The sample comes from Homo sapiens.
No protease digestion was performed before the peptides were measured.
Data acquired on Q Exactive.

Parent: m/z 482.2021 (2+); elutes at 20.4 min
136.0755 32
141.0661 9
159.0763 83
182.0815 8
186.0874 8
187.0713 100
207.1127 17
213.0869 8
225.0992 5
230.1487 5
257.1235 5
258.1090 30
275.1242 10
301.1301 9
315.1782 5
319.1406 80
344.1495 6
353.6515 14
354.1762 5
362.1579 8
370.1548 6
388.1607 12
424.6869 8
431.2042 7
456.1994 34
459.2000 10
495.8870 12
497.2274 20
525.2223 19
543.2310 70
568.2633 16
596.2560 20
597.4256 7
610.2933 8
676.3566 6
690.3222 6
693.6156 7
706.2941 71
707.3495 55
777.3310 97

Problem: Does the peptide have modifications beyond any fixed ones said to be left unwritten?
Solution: No, there is none to report.

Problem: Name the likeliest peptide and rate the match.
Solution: DAAYSHHY
How sure: high, 99%
Lower-ranked matches: none in contention

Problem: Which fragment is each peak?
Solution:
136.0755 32 imm(Y)
141.0661 9 unassigned
159.0763 83 a2
182.0815 8 y1
186.0874 8 unassigned
187.0713 100 b2
207.1127 17 unassigned
213.0869 8 unassigned
225.0992 5 int(SH)
230.1487 5 unassigned
257.1235 5 unassigned
258.1090 30 b3
275.1242 10 int(HH)
301.1301 9 y2-18
315.1782 5 unassigned
319.1406 80 y2
344.1495 6 int(SHH-18)
353.6515 14 y5^2+
354.1762 5 unassigned
362.1579 8 int(SHH)
370.1548 6 unassigned
388.1607 12 int(YSH)
424.6869 8 y7^2+
431.2042 7 unassigned
456.1994 34 y3
459.2000 10 int(AYSH)
495.8870 12 unassigned
497.2274 20 unassigned
525.2223 19 y4-18
543.2310 70 y4
568.2633 16 unassigned
596.2560 20 unassigned
597.4256 7 unassigned
610.2933 8 unassigned
676.3566 6 unassigned
690.3222 6 unassigned
693.6156 7 unassigned
706.2941 71 y5
707.3495 55 unassigned
777.3310 97 y6